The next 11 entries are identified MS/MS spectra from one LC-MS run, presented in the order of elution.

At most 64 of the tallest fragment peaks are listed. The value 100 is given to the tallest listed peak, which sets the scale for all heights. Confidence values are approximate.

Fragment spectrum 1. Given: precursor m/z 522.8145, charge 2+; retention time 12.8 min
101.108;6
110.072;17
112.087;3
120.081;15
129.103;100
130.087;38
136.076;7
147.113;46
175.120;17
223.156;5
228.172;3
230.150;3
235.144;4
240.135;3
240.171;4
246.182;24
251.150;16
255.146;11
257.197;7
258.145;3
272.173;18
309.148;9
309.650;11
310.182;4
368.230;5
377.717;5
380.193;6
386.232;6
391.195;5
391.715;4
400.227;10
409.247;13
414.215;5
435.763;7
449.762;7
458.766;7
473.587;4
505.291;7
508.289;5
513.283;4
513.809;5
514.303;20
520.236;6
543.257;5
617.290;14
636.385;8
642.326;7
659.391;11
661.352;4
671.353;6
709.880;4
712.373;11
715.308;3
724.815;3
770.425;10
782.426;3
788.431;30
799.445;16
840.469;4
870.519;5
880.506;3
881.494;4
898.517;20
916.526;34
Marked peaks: 147.11 is y1+, 246.18 is y2+, 409.25 is y3+, 659.39 is y5+, 788.43 is y6+, 916.53 is y7+, 458.77 is y7++, 257.20 is b2+, 636.39 is b5+, 799.45 is b6+, 400.23 is b6++, 898.52 is b7+, 449.76 is b7++, 129.10 is y1-H2O+, 130.09 is y1-NH3+, 228.17 is y2-H2O+, 770.43 is y6-H2O+, 240.17 is b2-NH3+, 368.23 is b3-H2O+, 505.29 is b4-H2O+, 310.18 is b5-NH3++, 782.43 is b6-NH3+, 391.72 is b6-NH3++, 880.51 is b7-H2O+, 881.49 is b7-NH3+, 101.11 is a1+, 870.52 is a7+, 513.81 is parent-H2O++, 514.30 is parent-NH3++, 223.16 is int. HL-CO, 230.15 is int. KE-CO, 240.14 is int. KE-H2O, 251.15 is int. HL, 258.15 is int. KE, 380.19 is int. EHL, 414.22 is int. HLY, 508.29 is int. KEHL, 513.28 is int. HLYV, 543.26 is int. EHLY, 110.07 is immonium H, 136.08 is immonium Y
Sequences that fit: {"KKEHLYVK": "99%"}
PTMs: none
Backbone bonds with an ion: 6 of 7
Precursor neutral mass: 1043.614 Da
Order not shown by the fragments: H4-L5

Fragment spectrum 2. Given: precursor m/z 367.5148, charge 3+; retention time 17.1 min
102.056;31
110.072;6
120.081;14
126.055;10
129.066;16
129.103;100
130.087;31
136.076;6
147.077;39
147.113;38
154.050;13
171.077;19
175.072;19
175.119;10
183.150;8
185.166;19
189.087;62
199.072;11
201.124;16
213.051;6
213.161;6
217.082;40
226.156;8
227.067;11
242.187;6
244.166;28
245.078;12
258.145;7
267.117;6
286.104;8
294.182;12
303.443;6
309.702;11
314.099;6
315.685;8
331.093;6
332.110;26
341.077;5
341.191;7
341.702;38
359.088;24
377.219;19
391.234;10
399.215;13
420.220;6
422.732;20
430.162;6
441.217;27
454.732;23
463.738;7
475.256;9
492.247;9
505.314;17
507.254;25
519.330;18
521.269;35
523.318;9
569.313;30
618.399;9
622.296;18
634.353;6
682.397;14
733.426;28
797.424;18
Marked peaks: 147.11 is y1+, 294.18 is y2+, 441.22 is y3+, 569.31 is y4+, 682.40 is y5+, 341.70 is y5++, 797.42 is y6+, 399.22 is y6++, 463.74 is y7++, 507.25 is y8++, 175.07 is b2+, 129.10 is y1-H2O+, 130.09 is y1-NH3+, 377.22 is y3-CH4SO+, 505.31 is y4-CH4SO+, 618.40 is y5-CH4SO+, 309.70 is y5-CH4SO++, 733.43 is y6-CH4SO+, 454.73 is y7-H2O++, 475.26 is y8-CH4SO++, 286.10 is b3-H2O+, 147.08 is a2+, 314.10 is int. SED-H2O, 332.11 is int. SED, 102.06 is immonium E, 120.08 is immonium F
Sequences that fit: {"SSEDLKM(+15.99)FK": "99%"}
PTMs: oxidation on M7
Backbone bonds with an ion: 8 of 8
Precursor neutral mass: 1099.523 Da
Order not shown by the fragments: none

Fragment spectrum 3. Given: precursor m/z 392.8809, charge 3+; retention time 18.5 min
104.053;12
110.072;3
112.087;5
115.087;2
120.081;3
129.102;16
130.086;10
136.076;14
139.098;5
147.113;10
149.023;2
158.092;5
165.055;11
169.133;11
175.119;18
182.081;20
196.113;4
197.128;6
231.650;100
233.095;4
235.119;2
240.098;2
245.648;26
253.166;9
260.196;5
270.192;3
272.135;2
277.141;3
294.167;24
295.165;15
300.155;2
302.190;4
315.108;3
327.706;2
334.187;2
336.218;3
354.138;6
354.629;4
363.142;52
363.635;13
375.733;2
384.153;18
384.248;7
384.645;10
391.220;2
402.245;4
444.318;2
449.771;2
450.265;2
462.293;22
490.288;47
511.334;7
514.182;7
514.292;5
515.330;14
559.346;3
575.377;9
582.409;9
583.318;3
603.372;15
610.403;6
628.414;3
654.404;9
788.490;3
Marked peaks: 147.11 is y1+, 260.20 is y2+, 444.32 is y4+, 559.35 is y5+, 788.49 is y7+, 129.10 is y1-H2O+, 130.09 is y1-NH3+, 449.77 is y8-H2O++, 450.27 is y8-NH3++, 514.29 is y9-H2O++, 233.10 is a2+, 104.05 is immonium M
Sequences that fit: {"MEQTKDALLK": "90%"}
PTMs: none
Backbone bonds with an ion: 5 of 9
Precursor neutral mass: 1175.621 Da
Order not shown by the fragments: M1-Q3, T4-K5, A7-L8
Probable co-eluting peptide: RIIGAVR/2 at m/z 392.76, with 175.12 is y1+, 270.19 is b2+, 402.25 is y4+, 511.33 is b5+, 515.33 is y5+, 610.40 is b6+, 628.41 is y6+

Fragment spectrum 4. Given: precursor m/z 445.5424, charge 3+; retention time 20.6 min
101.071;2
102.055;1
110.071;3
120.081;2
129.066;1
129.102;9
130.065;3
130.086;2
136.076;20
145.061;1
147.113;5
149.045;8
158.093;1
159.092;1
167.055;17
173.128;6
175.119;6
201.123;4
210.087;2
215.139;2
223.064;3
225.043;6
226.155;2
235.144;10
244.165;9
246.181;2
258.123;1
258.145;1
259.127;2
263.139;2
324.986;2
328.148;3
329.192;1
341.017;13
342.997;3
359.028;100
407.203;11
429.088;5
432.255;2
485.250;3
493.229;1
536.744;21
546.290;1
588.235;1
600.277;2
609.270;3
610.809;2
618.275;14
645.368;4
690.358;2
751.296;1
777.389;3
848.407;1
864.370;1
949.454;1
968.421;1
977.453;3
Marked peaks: 175.12 is y1+, 485.25 is y3+, 600.28 is y4+, 407.20 is y6++, 493.23 is y8++, 536.74 is y9++, 618.28 is y10++, 263.14 is b2+, 158.09 is y1-NH3+, 968.42 is y8-NH3+, 609.27 is y10-H2O++, 235.14 is a2+, 120.08 is immonium F, 136.08 is immonium Y
Sequences that fit: {"VYSGDGRDFYR": "99%"}
PTMs: none
Backbone bonds with an ion: 7 of 10
Precursor neutral mass: 1333.605 Da
Order not shown by the fragments: G4-D5, G6-R7, F9-Y10

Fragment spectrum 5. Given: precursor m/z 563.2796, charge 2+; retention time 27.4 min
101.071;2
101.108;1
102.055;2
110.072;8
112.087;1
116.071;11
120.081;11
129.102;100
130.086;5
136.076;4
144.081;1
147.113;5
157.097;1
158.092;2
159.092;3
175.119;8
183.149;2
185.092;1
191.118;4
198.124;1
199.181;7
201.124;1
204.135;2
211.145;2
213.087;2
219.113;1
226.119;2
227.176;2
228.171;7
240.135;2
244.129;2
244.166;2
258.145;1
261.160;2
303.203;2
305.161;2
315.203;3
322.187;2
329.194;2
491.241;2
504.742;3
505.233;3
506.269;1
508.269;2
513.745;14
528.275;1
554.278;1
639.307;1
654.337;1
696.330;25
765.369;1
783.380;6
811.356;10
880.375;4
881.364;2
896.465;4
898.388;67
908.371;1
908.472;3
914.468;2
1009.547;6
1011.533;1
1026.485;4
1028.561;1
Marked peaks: 175.12 is y1+, 322.19 is y2+, 508.27 is y3+, 639.31 is y4+, 696.33 is y5+, 811.36 is y6+, 898.39 is y7+, 1026.49 is y8+, 513.75 is y8++, 228.17 is b2+, 315.20 is b3+, 244.13 is b5++, 158.09 is y1-NH3+, 305.16 is y2-NH3+, 491.24 is y3-NH3+, 880.38 is y7-H2O+, 881.36 is y7-NH3+, 504.74 is y8-H2O++, 505.23 is y8-NH3++, 211.15 is b2-NH3+, 554.28 is parent-H2O++, 101.11 is immonium K, 112.09 is immonium R-NH3, 120.08 is immonium F, 159.09 is immonium W
Sequences that fit: {"VKSDGMWFR": "99%"}
PTMs: none
Backbone bonds with an ion: 8 of 8
Precursor neutral mass: 1124.545 Da
Order not shown by the fragments: none

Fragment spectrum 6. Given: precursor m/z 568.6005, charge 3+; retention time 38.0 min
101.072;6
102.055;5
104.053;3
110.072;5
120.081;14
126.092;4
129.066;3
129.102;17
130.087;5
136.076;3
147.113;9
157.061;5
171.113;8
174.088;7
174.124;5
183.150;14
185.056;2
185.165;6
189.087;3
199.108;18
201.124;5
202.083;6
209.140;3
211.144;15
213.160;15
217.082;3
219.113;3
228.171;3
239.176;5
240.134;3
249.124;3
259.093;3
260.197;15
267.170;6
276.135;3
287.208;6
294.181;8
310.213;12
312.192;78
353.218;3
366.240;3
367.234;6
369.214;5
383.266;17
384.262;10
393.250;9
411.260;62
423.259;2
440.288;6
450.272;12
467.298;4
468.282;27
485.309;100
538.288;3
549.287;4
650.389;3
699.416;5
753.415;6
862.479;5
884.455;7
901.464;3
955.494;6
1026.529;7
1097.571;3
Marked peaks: 147.11 is y1+, 260.20 is y2+, 538.29 is y4+, 753.42 is y6+, 884.46 is y7+, 955.49 is y8+, 1026.53 is y9+, 1097.57 is y10+, 549.29 is y10++, 202.08 is b2+, 129.10 is y1-H2O+, 130.09 is y1-NH3+, 185.06 is b2-NH3+, 174.09 is a2+, 102.06 is immonium E, 104.05 is immonium M, 120.08 is immonium F, 136.08 is immonium Y
Sequences that fit: {"NSEEFAAAMSKYDLK": "99%"}
PTMs: none
Backbone bonds with an ion: 9 of 14
Precursor neutral mass: 1702.780 Da
Order not shown by the fragments: N1-S2, E3-F5, S10-K11, Y12-D13

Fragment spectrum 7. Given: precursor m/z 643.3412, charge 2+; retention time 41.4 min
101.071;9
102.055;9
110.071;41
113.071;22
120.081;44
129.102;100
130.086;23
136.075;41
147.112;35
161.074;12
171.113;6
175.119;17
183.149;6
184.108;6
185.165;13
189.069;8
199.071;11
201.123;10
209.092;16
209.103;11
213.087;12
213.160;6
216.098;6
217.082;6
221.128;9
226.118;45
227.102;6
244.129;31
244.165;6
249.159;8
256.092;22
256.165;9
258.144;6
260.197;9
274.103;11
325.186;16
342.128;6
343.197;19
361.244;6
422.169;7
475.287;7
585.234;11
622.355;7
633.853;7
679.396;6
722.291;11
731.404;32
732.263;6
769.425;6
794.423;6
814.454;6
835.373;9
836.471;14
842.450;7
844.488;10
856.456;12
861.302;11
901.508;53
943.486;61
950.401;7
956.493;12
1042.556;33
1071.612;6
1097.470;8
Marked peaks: 147.11 is y1+, 260.20 is y2+, 361.24 is y3+, 475.29 is y4+, 622.36 is y5+, 769.43 is y6+, 856.46 is y7+, 943.49 is y8+, 1042.56 is y9+, 244.13 is b2+, 343.20 is b3+, 129.10 is y1-H2O+, 130.09 is y1-NH3+, 226.12 is b2-H2O+, 227.10 is b2-NH3+, 325.19 is b3-H2O+, 120.08 is immonium F
Sequences that fit: {"DKVSSFFNTLK": "99%"}
PTMs: none
Backbone bonds with an ion: 9 of 10
Precursor neutral mass: 1284.668 Da
Order not shown by the fragments: D1-K2

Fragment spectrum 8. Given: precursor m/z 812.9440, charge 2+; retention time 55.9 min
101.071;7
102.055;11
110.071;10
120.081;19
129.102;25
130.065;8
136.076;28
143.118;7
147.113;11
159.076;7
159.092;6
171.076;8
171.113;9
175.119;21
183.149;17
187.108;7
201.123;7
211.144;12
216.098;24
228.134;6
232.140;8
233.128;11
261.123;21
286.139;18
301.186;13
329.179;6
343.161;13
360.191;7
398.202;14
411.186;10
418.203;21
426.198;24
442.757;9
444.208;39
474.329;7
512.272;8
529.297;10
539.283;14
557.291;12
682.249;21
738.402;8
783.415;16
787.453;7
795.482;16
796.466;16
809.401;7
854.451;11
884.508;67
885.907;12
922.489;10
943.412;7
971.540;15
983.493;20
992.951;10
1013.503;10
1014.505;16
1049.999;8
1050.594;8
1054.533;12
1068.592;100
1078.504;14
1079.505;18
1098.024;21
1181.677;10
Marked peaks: 147.11 is y1+, 474.33 is y4+, 787.45 is y7+, 884.51 is y8+, 442.76 is y8++, 971.54 is y9+, 1068.59 is y10+, 1181.68 is y11+, 159.08 is b2+, 216.10 is b3+, 329.18 is b4+, 444.21 is b5+, 557.29 is b6+, 129.10 is y1-H2O+, 426.20 is b5-H2O+, 539.28 is b6-H2O+, 301.19 is a4+, 529.30 is a6+, 228.13 is int. GGL, 286.14 is int. GLD, 343.16 is int. GGLD, 411.19 is int. PPTD
Sequences that fit: {"TGGLDLPSPPTDTLLK": "99%"}
PTMs: none
Backbone bonds with an ion: 10 of 15
Precursor neutral mass: 1623.873 Da
Order not shown by the fragments: T1-G2, P10-D12, T13-L15

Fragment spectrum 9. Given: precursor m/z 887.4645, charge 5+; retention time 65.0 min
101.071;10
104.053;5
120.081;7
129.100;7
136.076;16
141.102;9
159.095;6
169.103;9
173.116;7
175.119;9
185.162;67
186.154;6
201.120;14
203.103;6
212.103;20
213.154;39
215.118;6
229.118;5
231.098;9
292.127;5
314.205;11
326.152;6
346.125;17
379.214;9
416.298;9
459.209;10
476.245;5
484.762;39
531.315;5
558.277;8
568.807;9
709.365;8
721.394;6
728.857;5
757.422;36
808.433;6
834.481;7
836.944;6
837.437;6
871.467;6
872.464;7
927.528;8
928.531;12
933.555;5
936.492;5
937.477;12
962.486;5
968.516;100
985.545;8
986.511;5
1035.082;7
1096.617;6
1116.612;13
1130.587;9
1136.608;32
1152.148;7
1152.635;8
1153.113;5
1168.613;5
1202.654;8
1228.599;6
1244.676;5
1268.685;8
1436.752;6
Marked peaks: 175.12 is y1+, 416.30 is y3+, 757.42 is y6+, 379.21 is y6++, 871.47 is y7+, 968.52 is y8+, 484.76 is y8++, 1136.61 is y10+, 568.81 is y10++, 1436.75 is y13+, 836.94 is y15++, 872.46 is y16++, 985.55 is y18++, 1035.08 is y19++, 1116.61 is y20++, 1202.65 is y22++, 314.21 is b3+, 558.28 is b5+, 962.49 is b8+, 476.25 is y8-NH3++, 185.16 is a2+, 203.10 is int. TE-CO, 212.10 is int. PN, 229.12 is int. DI, 231.10 is int. TE, 346.13 is int. TED, 459.21 is int. LTED, 101.07 is immonium Q, 104.05 is immonium M, 136.08 is immonium Y
Sequences that fit: {"VLTEDIYQPRAPSAEVEMTAYVILAHVTAQPAPNPEDLKR": "90%"}
PTMs: none
Backbone bonds with an ion: 16 of 39
Precursor neutral mass: 4432.286 Da
Order not shown by the fragments: V1-T3, E4-D5, I6-Q8, P9-M18, T19-A20, H26-V27, T28-Q30, P31-A32, P35-D37, L38-K39

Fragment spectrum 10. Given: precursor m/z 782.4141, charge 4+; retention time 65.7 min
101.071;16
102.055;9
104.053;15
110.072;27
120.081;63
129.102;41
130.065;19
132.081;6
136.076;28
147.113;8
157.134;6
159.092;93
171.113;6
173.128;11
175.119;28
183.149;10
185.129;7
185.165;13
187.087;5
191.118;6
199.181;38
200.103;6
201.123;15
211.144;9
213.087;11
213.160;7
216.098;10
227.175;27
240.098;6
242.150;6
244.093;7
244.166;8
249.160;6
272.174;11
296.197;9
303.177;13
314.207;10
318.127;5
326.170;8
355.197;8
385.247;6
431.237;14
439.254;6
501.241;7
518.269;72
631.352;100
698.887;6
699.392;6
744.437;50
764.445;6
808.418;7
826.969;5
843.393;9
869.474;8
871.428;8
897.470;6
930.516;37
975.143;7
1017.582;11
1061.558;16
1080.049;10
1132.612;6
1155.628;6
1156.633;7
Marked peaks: 175.12 is y1+, 303.18 is y2+, 431.24 is y3+, 518.27 is y4+, 631.35 is y5+, 744.44 is y6+, 930.52 is y7+, 1061.56 is y8+, 1080.05 is y19++, 227.18 is b2+, 314.21 is b3+, 869.47 is b8+, 501.24 is y4-NH3+, 296.20 is b3-H2O+, 199.18 is a2+, 157.13 is int. LA-CO, 173.13 is int. LS-CO, 185.13 is int. LA, 200.10 is int. AQ, 201.12 is int. LS, 216.10 is int. SQ, 242.15 is int. LQ, 244.09 is int. QD, 318.13 is int. MW, 355.20 is int. PEK, 385.25 is int. LSLA, 101.07 is immonium Q, 102.06 is immonium E, 104.05 is immonium M, 159.09 is immonium W
Sequences that fit: {"ILSLAQDQVGGSPEKLQETAMWLLSQQR": "90%"}
PTMs: none
Backbone bonds with an ion: 12 of 27
Precursor neutral mass: 3125.627 Da
Order not shown by the fragments: L4-Q8, G10-A20

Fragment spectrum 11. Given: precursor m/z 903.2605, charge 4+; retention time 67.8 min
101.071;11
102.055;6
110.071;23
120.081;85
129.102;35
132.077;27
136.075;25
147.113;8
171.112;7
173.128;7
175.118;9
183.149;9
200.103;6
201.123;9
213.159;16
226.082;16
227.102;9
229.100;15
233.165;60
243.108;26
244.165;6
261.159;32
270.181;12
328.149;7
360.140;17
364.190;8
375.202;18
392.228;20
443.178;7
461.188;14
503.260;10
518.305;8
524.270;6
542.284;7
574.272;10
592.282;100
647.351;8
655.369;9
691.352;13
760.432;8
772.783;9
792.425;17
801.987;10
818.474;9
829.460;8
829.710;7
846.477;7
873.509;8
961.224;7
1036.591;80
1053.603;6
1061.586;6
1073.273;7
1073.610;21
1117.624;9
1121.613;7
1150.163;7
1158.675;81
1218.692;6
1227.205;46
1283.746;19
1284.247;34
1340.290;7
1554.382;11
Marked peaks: 175.12 is y1+, 518.31 is y4+, 647.35 is y5+, 760.43 is y6+, 873.51 is y7+, 801.99 is y13++, 1053.60 is y17++, 1158.68 is y19++, 772.78 is y19+++, 1227.21 is y20++, 818.47 is y20+++, 1283.75 is y21++, 1340.29 is y22++, 961.22 is y24+++, 1554.38 is y26++, 1036.59 is y26+++, 261.16 is b2+, 375.20 is b3+, 503.26 is b4+, 1150.16 is y19-NH3++, 1218.69 is y20-NH3++, 233.17 is a2+, 227.10 is int. PE, 243.11 is int. NQ, 328.15 is int. PET, 542.28 is int. PETTL, 655.37 is int. PETTLL, 101.07 is immonium Q, 102.06 is immonium E, 110.07 is immonium H, 120.08 is immonium F, 1284.25 is y21++ 13C
Sequences that fit: {"FLNQPETTLLHPIIQFDRSFLLLILEKNTR": "99%"}
PTMs: none
Backbone bonds with an ion: 15 of 29
Precursor neutral mass: 3609.013 Da
Order not shown by the fragments: F1-L2, P5-E6, P12-I13, I14-D17, R18-L23, K27-T29

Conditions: Enzymatic digestion was performed using trypsin. The experiment used Q Exactive HF-X as its mass spectrometer.